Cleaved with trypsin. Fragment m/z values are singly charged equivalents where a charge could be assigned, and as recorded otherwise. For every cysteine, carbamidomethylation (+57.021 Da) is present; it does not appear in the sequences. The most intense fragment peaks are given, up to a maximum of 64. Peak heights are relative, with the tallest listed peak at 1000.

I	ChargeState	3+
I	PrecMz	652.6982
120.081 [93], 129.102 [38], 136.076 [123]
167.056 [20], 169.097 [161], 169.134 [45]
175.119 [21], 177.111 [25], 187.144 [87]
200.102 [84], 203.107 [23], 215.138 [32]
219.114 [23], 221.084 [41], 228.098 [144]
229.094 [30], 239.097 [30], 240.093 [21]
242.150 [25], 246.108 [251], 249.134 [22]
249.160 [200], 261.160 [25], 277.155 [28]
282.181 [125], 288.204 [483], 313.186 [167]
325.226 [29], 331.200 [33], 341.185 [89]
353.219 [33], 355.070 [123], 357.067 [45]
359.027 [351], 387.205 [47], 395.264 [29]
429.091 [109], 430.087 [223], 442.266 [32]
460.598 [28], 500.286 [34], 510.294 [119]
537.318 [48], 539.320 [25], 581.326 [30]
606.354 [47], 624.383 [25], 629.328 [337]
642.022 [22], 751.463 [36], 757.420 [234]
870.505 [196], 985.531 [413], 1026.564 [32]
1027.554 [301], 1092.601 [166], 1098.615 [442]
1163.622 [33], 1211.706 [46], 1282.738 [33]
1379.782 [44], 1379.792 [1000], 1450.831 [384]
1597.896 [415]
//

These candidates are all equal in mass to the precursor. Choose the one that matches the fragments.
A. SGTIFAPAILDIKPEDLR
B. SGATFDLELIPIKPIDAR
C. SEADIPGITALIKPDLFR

SGTIFAPAILDIKPEDLR, listed as A. Looking at matched b and y ions, we get 14 for A, 1 for B and 2 for C.

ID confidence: almost certain, 99%
Matched peaks: {"y_12+": 1379.792, "y_2+": 288.204, "y_9+": 1098.615, "y_14+": 1597.896, "y_8+": 985.531, "y_13+": 1450.831, "y_5+": 629.328, "b_3+": 246.108, "y_6+": 757.420, "y_7+": 870.505, "internal AP": 169.097, "b_3-H2O+": 228.098, "internal PAI": 282.181, "internal PAILD": 510.294, "immonium F": 120.081, "b_4-H2O+": 341.185, "internal TI-CO": 187.144, "y_10++": 606.354, "internal FAPA": 387.205, "y_10+": 1211.706, "internal APAI": 353.219, "y_11+": 1282.738, "internal TI": 215.138, "internal PAIL": 395.264, "internal IF": 261.160, "internal FA": 219.114, "y_1+": 175.119}